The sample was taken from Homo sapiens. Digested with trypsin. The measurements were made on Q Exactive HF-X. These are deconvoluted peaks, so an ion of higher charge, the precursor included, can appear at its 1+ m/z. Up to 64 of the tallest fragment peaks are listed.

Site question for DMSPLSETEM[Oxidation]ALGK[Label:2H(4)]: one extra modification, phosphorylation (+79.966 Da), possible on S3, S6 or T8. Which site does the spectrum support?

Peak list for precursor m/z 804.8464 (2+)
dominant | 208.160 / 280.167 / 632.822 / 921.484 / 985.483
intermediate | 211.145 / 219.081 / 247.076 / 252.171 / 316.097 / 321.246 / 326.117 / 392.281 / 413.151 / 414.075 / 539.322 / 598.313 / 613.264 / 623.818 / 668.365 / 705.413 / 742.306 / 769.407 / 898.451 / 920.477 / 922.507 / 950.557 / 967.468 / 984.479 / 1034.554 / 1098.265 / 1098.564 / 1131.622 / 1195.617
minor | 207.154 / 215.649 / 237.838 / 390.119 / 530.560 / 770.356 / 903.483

The modification sits at S3, so the peptide is DMS[Phospho]PLSETEM[Oxidation]ALGK[Label:2H(4)]. Judged by y9 at 985.483, y10 at 1098.564 and y11 at 1195.617, the fit is to S3 and not to S6. The assignment to S3 agrees with y7 at 769.407, y9 at 985.483 and y11 at 1195.617, while the assignment to T8 does not.

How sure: 0.99
Fragment assignments:
mz,ion
985.483,y9
632.822,y12-H3PO4++
921.484,y9-CH4SO
208.160,y2
316.097,b3-H3PO4
1195.617,y11
769.407,y7
1098.564,y10
898.451,y8
539.322,y5
1131.622,y11-CH4SO
705.413,y7-CH4SO
598.313,y11++
392.281,y4
219.081,a2
413.151,b4-H3PO4
247.076,b2
211.145,int(PL)
321.246,y3
414.075,b3
668.365,y6
967.468,y9-H2O
613.264,b6-H3PO4
742.306,b7-H3PO4